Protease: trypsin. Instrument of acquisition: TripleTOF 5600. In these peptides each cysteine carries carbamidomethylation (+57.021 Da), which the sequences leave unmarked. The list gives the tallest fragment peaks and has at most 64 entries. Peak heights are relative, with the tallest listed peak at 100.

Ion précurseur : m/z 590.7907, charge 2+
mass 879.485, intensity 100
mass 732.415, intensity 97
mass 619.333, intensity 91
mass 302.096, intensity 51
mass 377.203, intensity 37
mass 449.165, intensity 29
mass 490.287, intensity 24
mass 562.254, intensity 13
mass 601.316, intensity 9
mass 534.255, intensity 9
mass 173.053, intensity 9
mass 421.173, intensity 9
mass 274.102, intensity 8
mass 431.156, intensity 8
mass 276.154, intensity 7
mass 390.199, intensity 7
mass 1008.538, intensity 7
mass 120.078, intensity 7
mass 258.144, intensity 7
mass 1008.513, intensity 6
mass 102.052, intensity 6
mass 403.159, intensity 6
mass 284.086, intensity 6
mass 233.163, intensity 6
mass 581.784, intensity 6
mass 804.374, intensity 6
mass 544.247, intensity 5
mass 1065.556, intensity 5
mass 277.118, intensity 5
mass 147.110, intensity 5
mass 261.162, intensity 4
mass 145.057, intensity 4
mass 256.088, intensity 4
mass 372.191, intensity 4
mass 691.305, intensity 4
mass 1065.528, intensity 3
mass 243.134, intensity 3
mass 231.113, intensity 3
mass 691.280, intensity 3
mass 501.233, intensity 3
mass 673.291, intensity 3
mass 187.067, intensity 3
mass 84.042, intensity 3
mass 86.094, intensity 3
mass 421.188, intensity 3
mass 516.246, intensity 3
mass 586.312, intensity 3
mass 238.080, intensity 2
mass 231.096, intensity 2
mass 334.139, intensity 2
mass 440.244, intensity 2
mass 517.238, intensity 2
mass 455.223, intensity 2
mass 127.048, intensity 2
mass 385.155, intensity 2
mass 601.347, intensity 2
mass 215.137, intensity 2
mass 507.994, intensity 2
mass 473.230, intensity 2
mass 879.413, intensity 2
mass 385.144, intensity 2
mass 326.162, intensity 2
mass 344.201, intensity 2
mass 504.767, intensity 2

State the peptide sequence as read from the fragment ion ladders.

Since the precursor at m/z 590.7907 has charge 2+, its neutral mass is 1179.567 Da.

With water plus a proton (19.018) as the starting point, the y ladder from the C-terminus reads:
y1 147.110: +128.092 = K
y2 276.154: +129.044 = E
y3 377.203: +101.049 = T
y4 490.287: +113.084 = L/I
y5 619.333: +129.046 = E
y6 732.415: +113.082 = L/I
y7 879.485: +147.070 = F
y8 1008.513: +129.028 = E
Taking the last y ion from MH+ leaves 172.06 = a gap that may be D + G (this step gives no order)

b ladder, read from the N-terminal end, beginning with a proton (1.007):
b2 173.053: +172.046 = a gap that may be D + G (this step gives no order)
b3 302.096: +129.043 = E
b4 449.165: +147.069 = F
b5 562.254: +113.089 = L/I
b6 691.305: +129.051 = E
b7 804.374: +113.069 = L/I
Beyond the last b ion, up to the whole peptide (MH+, less water): 358.19 = an unread stretch

That gives <172.046>EFLELTEK; these steps do not settle the rest. Mass does not tell L from I, so L stands for either.

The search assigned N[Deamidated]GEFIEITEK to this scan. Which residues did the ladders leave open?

Gap 172.046 -> N[Deamidated]G (172.048)
Peptide mass: 1179.566 Da (calculated).

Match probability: 0.99
Marked peaks: immonium L/I = 86.094 | y1 = 147.110 | b2 = 173.053 | internal IT = 215.137 | internal TE = 231.096 | internal FI-28 = 233.163 | internal IE = 243.134 | y2-18 = 258.144 | internal FI = 261.162 | a3 = 274.102 | y2 = 276.154 | internal EF = 277.118 | b3-18 = 284.086 | b3 = 302.096 | internal GEF = 334.139 | internal EFI-18 = 372.191 | y3 = 377.203 | internal EFI = 390.199 | a4 = 421.173 | b4-18 = 431.156 | y7(2+) = 440.244 | b4 = 449.165 | y4 = 490.287 | y8(2+) = 504.767 | a5 = 534.255 | b5-18 = 544.247 | b5 = 562.254 | p-18(2+) = 581.784 | y5-18 = 601.316 | y5 = 619.333 | b6-18 = 673.291 | b6 = 691.305 | y6 = 732.415 | b7 = 804.374 | y7 = 879.485 | y8 = 1008.513 | y9 = 1065.556